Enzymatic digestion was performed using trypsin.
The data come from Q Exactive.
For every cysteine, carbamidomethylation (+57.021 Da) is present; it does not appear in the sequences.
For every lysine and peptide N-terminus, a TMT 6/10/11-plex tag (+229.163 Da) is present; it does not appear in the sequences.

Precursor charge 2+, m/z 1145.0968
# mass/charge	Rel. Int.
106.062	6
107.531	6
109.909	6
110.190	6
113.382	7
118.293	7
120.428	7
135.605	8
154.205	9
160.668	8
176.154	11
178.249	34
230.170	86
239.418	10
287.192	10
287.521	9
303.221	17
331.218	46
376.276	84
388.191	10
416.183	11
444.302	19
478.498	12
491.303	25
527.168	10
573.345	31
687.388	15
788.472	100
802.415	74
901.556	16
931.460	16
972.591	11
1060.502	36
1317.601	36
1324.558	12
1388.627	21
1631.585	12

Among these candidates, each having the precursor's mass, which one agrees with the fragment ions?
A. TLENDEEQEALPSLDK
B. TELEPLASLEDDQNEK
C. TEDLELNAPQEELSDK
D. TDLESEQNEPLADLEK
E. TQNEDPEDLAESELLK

Choice A (TLENDEEQEALPSLDK). How many b and y ions match? 14 for A, 3 for B, 3 for C, 2 for D and 2 for E.

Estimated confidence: 99%
Fragment annotation: y5 (788.472) | intact tag (230.170) | y1 (376.276) | b5 (802.415) | b1 (331.218) | b7 (1060.502) | b9 (1317.601) | b3 (573.345) | y2 (491.303) | b10 (1388.627) | b2 (444.302) | a1 (303.221) | b6 (931.460) | y6 (901.556) | b4 (687.388) | y7 (972.591)